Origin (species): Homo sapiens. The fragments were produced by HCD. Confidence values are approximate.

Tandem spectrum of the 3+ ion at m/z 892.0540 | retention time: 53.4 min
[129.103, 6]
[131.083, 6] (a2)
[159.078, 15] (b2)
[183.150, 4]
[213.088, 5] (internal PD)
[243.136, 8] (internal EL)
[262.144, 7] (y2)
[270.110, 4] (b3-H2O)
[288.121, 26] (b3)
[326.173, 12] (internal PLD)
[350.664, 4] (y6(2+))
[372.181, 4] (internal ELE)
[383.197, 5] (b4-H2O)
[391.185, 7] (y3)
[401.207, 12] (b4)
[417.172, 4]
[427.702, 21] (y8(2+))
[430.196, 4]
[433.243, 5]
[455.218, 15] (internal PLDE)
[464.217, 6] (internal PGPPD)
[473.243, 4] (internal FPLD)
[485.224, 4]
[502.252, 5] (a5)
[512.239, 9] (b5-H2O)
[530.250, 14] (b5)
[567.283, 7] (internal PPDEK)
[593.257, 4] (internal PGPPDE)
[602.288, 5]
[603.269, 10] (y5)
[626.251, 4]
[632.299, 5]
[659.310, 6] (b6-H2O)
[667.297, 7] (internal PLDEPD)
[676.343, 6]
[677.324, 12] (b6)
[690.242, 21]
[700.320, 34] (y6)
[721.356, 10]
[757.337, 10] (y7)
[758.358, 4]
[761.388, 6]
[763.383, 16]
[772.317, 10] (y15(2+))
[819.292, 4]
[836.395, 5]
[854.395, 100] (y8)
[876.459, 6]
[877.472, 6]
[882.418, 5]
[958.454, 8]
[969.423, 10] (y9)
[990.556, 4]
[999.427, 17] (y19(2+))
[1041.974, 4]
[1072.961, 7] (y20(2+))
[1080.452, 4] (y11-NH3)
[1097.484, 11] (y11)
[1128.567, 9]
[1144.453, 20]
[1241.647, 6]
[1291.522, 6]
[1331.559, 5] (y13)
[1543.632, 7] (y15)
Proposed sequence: SAELEFPLDEPDSM[+15.9949]GADPGPPDEKD
Probability: 99%
Elemental formula: C113H168N26O47S
Theoretical neutral mass: 2673.1276 Da
Mass error: +4.7 ppm
Bonds covered: 15 of 24
Taxon: Homo sapiens
Order taken from the database: S1-A2, P7-E10, P11-D12, S13-M14, G15-A16, P21-D22, K24-D25